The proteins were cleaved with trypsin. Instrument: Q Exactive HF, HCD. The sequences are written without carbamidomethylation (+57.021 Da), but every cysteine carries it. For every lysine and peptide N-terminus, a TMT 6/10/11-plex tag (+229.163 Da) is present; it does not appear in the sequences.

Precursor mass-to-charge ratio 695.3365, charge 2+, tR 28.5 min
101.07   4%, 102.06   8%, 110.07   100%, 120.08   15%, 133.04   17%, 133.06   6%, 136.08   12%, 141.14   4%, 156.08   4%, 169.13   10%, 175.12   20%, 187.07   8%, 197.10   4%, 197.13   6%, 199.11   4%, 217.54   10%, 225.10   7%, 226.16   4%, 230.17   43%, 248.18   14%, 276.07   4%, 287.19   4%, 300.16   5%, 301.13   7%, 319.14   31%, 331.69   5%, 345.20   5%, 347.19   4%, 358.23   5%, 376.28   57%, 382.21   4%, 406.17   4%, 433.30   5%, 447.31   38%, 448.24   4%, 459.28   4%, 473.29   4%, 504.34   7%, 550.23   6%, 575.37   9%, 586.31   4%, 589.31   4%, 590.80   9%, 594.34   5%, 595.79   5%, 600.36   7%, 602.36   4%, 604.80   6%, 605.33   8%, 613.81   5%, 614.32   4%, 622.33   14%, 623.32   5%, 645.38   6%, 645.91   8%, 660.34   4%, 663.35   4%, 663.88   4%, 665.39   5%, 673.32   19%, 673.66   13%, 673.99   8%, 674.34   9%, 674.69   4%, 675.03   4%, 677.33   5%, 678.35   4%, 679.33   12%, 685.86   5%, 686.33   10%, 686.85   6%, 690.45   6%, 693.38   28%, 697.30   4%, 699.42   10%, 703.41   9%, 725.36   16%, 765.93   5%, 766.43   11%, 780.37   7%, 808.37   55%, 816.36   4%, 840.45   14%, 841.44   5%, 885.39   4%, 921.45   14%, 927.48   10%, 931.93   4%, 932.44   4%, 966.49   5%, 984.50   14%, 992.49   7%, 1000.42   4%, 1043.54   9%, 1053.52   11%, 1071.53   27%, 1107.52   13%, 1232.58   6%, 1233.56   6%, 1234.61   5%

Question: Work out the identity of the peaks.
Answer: y2 +HY (319.14), y3 +S (406.17), y5 +SG (550.23), b1 +G (287.19), b2 +A (358.23), b3 +T (459.28), b5 +YA (693.38), b6 +F (840.45), b7 +S (927.48), b8 +G (984.50), b9 +S (1071.53), b10(2+) +H (604.80), y2-18 (301.13), b8-18 (966.49), b9-18 (1053.52), b10-18(2+) (595.79), a5 (665.39), a9 (1043.54), precursor-18(2+) (686.33), Imm-H (110.07), Imm-F (120.08), Imm-Y (136.08), cleaved tag (230.17)

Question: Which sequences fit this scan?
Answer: GATYAFSGSHY (very high, 99%)

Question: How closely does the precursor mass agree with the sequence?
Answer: Using the theoretical m/z of 695.3355, one obtains an error of +1.5 ppm.

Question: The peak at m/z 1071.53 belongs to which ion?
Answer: The m/z 1071.53 peak is b9, meaning the first 9 residues (GATYAFSGS), charge 1+.